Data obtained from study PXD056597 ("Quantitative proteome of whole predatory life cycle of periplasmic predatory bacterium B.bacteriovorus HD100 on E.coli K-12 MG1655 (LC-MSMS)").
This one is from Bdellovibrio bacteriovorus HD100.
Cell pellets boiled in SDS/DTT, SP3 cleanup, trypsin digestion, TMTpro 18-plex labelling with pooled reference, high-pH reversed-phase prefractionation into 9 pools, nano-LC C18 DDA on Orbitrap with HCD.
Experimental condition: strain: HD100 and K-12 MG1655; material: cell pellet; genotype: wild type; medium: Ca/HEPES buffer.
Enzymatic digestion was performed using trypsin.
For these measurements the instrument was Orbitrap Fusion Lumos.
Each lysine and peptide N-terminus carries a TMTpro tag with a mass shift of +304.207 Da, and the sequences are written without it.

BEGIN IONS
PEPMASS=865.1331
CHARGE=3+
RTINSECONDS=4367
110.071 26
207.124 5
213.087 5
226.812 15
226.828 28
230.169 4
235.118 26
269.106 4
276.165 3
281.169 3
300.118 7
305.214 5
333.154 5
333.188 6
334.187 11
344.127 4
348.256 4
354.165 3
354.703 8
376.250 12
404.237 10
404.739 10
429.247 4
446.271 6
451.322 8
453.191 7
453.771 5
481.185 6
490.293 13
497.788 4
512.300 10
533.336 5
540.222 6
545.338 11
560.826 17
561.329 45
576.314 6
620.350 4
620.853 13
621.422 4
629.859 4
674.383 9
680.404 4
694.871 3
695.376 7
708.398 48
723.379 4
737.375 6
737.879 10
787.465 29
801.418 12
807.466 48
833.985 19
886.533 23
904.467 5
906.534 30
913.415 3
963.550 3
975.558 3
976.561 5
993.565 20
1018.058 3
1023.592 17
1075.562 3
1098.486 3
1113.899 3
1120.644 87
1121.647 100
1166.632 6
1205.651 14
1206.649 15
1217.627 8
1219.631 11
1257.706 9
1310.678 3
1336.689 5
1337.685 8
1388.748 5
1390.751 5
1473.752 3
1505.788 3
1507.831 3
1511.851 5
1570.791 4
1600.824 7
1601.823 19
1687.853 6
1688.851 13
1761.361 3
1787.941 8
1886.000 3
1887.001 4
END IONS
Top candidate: ANAFVVSPDMHPHVIEVIGTR
Conf.: very high, 99%
PTMs: only the fixed ones
Formula: C110[13C]7H186N30[15N]2O32S
Precursor error: -1.3 ppm
Intensity explained: 73%
Neutral mass: 2592.377 Da
Stretches of unproven order: P8-D9, T20-R21
Marked peaks:
276.165	y2
333.188	y3
446.271	y4
545.338	y5
674.383	y6
787.465	y7
886.533	y8
1023.592	y9
512.300	y9++
1120.644	y10
560.826	y10++
1257.706	y11
1388.748	y12
694.871	y12++
1600.824	y14
1687.853	y15
1886.000	y17
376.250	b1
490.293	b2
561.329	b3
708.398	b4
807.466	b5
906.534	b6
993.565	b7
1205.651	b9
1336.689	b10
1473.752	b11
737.375	b11++
1570.791	b12
429.247	y4-NH3
620.350	y11-H2O++
975.558	b7-H2O
348.256	a1
533.336	a3
680.404	a4
207.124	internal HP-CO
213.087	internal PD
235.118	internal HP
269.106	internal MH
300.118	internal SPD
333.154	internal NAF
334.187	internal PHV
344.127	internal PDM
481.185	internal PDMH
576.314	internal PHVIE
110.071	imm H
305.214	cleaved tag
737.879	b11++ M+1
1121.647	y10 M+1
1206.649	b9 M+1
1337.685	b10 M+1
1887.001	y17 M+1